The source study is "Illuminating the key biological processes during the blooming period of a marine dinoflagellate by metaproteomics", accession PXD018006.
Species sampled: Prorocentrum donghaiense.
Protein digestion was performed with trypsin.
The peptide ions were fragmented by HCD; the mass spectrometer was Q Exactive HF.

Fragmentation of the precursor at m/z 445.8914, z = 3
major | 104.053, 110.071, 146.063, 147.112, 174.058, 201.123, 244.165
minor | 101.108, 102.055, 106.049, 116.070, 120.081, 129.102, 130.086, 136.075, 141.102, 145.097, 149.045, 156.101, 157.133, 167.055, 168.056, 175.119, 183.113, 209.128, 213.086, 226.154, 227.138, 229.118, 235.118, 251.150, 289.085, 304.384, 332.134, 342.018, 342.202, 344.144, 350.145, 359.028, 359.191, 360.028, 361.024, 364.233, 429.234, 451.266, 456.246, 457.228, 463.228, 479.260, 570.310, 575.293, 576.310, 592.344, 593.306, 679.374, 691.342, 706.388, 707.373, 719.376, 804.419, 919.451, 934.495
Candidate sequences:
1. (ac)-MDIDLLHPDPK, probability 0.99
Mods: acetylation on the N-terminus
Molecular formula: C59H94N14O19S
Mass error: -1.2 ppm
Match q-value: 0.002
Residues the ladder does not order: D4-L5
Annotated peaks:
ion	m/z
imm. K	101.108
imm. M	104.053
imm. H	110.071
y1-H2O	129.102
y1-NH3	130.086
a1	146.063
y1	147.112
b1	174.058
internal DI-CO	201.123
internal PD	213.086
y2-H2O	226.154
y2-NH3	227.138
internal DI	229.118
internal HP	235.118
y2	244.165
internal LH	251.150
b2	289.085
internal IDL	342.202
internal DID	344.144
internal HPD	350.145
y3	359.191
internal LLH	364.233
y4	456.246
internal DIDL	457.228
internal LHPD	463.228
internal DLLH	479.260
y5-H2O	575.293
y5	593.306
y6	706.388
y8	934.495